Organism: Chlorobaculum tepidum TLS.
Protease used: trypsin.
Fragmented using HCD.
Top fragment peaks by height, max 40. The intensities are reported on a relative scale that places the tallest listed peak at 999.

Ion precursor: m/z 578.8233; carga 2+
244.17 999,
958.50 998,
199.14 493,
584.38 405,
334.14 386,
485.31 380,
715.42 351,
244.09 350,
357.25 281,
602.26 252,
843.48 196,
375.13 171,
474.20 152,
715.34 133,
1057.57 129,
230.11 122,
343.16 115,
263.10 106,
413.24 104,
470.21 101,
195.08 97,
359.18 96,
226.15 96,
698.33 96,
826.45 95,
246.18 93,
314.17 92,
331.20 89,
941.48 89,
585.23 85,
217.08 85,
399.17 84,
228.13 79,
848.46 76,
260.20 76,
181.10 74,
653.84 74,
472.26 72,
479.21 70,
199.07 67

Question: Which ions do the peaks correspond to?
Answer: 244.17 (y2 +PK), 357.25 (y3 +L), 485.31 (y5 +GA), 584.38 (y6 +V), 715.42 (y7 +M), 843.48 (y8 +Q), 958.50 (y9 +D), 1057.57 (y10 +V), 199.14 (b2 +VV), 314.17 (b3 +D), 226.15 (y2-H2O), 826.45 (y8-NH3), 941.48 (y9-NH3), 228.13 (internal-VGA), 244.09 (internal-DQ), 343.16 (internal-VDQ), 359.18 (internal-QMV), 375.13 (internal-DQM), 474.20 (internal-VDQM)

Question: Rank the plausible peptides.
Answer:
1) VVDQMVGALPK, probability 0.99

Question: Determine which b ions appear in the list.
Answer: b2 and b3.

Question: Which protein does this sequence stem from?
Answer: Thioredoxin 2 (trx2, Q8KE49), residues 87 to 97.

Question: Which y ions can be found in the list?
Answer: y2, y3, y5, y6, y7, y8, y9 and y10.